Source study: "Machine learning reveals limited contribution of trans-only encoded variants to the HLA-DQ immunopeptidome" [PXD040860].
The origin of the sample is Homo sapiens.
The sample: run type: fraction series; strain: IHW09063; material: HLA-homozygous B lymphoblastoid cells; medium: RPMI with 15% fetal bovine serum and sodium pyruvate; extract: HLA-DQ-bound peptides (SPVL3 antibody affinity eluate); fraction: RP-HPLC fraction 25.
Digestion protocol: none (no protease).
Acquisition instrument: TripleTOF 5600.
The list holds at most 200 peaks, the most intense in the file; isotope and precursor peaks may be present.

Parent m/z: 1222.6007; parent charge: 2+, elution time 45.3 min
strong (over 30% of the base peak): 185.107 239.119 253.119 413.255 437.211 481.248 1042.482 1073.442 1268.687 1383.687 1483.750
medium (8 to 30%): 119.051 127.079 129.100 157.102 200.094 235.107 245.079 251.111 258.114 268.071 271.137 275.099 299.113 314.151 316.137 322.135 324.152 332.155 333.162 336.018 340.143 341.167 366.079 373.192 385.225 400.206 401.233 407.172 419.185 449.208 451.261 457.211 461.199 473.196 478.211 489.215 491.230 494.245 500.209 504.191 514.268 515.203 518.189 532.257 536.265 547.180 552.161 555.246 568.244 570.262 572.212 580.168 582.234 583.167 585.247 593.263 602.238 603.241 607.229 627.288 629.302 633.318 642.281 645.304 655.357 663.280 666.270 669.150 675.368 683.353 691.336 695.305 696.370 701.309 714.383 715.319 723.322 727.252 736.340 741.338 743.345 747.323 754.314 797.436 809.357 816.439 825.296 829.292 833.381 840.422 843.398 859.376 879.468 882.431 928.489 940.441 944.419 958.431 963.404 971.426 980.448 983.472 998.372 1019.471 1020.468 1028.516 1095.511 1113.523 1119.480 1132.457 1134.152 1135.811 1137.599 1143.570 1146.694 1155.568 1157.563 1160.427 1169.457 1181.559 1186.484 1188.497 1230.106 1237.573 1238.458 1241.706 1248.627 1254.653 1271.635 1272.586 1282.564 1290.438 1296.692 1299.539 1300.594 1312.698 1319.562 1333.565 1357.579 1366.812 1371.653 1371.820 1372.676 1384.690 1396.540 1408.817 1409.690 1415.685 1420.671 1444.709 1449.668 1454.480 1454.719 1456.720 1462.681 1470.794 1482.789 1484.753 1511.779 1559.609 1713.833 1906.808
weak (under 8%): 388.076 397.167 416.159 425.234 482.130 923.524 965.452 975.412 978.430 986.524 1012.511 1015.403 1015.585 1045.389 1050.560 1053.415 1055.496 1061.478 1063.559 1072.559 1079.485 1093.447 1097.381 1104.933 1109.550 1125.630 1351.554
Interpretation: EEADIREDDNIAIIDVPVPSFS, highly likely
Molecular formula: C106H166N26O40; Monoisotopic mass: 2443.1755 Da; Protein match: Integral membrane protein 2A (ITM2A, O43736); Species: Homo sapiens; Observed mass: 2443.187 Da
Peaks accounted for:
253.119  y2
340.143  y3
437.211  y4
536.265  y5
633.318  y6
1371.820  y13
843.398  b7
958.431  b8
1073.442  b9
1300.594  b11
1371.653  b12
235.107  y2-H2O
322.135  y3-H2O
419.185  y4-H2O
714.383  y7-H2O
1713.833  y16-NH3
940.441  b8-H2O
1169.457  b10-H2O
1282.564  b11-H2O
642.281  b11-NH3 2+
1272.586  a11
385.225  DIR internal
514.268  DIRE internal
1372.676  b12 isotope